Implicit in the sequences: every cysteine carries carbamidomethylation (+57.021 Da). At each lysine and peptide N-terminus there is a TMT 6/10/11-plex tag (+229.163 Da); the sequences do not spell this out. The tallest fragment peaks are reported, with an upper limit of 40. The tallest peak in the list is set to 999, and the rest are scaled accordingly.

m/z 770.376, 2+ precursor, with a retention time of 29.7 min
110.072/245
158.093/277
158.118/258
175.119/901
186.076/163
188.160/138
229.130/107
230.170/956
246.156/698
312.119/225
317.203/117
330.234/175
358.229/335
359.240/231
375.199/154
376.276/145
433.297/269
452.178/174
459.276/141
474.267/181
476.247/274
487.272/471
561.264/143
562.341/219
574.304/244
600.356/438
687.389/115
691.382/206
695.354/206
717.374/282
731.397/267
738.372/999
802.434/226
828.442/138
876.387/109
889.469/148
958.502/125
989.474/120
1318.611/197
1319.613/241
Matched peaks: 158.093 [y1-NH3]; 175.119 [y1]; 229.130 [y2-NH3]; 230.170 [tag ion]; 246.156 [y2]; 330.234 [a1]; 358.229 [b1]; 375.199 [y3]; 459.276 [a2]; 487.272 [b2]; 600.356 [b3]; 731.397 [b4]; 738.372 [p-CH4SO++]; 802.434 [b5]; 876.387 [y8-CH4SO]; 889.469 [b6]; 989.474 [y9-CH4SO]
Proposed peptides:
#1 QELMASM[Oxidation]EEAR, 90%
Modifications: oxidation on M7
Intensity explained: 59%
Neutral mass: 1538.737 Da

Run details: Organism(s): Mus musculus. The protease here was trypsin. Spectra from Q Exactive, fragmentation method HCD.